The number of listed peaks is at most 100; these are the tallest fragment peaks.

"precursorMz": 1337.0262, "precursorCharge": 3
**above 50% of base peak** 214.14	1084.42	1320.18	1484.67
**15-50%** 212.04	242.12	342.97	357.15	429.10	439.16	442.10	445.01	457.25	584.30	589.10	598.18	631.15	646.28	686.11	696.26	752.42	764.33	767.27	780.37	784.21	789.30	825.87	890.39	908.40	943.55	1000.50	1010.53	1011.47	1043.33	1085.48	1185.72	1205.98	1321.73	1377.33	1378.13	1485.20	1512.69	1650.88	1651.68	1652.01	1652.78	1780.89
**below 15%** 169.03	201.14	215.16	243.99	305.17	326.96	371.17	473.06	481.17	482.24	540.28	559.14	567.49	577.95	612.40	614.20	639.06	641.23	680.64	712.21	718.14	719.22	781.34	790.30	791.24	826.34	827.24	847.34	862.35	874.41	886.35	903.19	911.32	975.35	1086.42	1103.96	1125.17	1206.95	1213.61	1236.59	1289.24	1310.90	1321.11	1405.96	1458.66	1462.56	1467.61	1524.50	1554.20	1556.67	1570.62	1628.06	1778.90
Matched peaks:
m/z 214.14: a2
m/z 242.12: b2
m/z 305.17: y3
m/z 442.10: y4
m/z 589.10: y5
m/z 686.11: b6
m/z 718.14: y6
m/z 789.30: y7
m/z 825.87: y15(2+)
m/z 1010.53: y19(2+)
m/z 1084.42: y10
m/z 1085.48: y10+i
m/z 1205.98: y22(2+)
m/z 1320.18: y25(2+)
m/z 1377.33: y26(2+)
m/z 1467.61: b15-H2O
m/z 1484.67: y28(2+)
m/z 1650.88: y15
m/z 1651.68: y15+i
m/z 1778.90: y16
Matches:
1) (cam)-AISNNEADAVTLDGGLVYEAGLKPNNLKPVVAEFHGTK | moderate, 65%
2) other | very low, 35%
Precursor neutral mass: 4008.057 Da

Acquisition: Digested with trypsin. These are HCD spectra. Fragment tolerance: 0.5 m/z.